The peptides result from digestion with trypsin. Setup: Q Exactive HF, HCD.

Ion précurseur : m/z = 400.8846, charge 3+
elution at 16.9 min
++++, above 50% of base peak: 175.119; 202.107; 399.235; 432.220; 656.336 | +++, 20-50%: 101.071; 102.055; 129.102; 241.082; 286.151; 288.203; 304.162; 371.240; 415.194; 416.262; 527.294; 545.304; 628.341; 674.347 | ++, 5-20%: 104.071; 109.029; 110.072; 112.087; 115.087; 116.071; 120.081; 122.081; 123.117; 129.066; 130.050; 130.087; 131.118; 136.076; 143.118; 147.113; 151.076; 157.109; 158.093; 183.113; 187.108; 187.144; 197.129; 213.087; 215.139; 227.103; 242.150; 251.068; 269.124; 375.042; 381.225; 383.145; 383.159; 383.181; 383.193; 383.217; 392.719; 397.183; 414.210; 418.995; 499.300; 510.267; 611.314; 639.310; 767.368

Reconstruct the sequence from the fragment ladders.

The precursor at m/z 400.8846 with charge 3+ has a neutral mass of 1199.632 Da.

Beginning at water plus a proton (19.018), read the y ions from the C-terminus:
y1 175.119: +156.101 = R
y2 304.162: +129.043 = E
y3 432.220: +128.058 = Q
y4 545.304: +113.084 = L/I
y5 674.347: +129.043 = E
Last y -> MH+ (whole peptide): 526.29 = an unread stretch

Series: b; read from: N-terminus; start: a proton (1.007):
b2 286.151: +285.144 = possibly E + R, or V + W
b3 399.235: +113.084 = L/I
b4 527.294: +128.059 = Q
b5 656.336: +129.042 = E

The steps fix [gap 285.144]LQELQER, where a mass stands for residues that they leave open. Read L as L or I.

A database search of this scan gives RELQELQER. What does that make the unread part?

285.144: RE, 285.144 by calculation
Calculated mass 1199.626 Da; observed 1199.632 Da.

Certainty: confident, 99%
Matched peaks: 101.07 (imm. Q) | 102.06 (imm. E) | 112.09 (imm. R-NH3) | 157.11 (y1-H2O) | 158.09 (y1-NH3) | 175.12 (y1) | 242.15 (int(LQ)) | 269.12 (b2-NH3) | 286.15 (b2) | 304.16 (y2) | 371.24 (a3) | 381.23 (b3-H2O) | 399.24 (b3) | 414.21 (y3-H2O) | 415.19 (y3-NH3) | 432.22 (y3) | 499.30 (a4) | 510.27 (b4-NH3) | 527.29 (b4) | 545.30 (y4) | 628.34 (a5) | 639.31 (b5-NH3) | 656.34 (b5) | 674.35 (y5)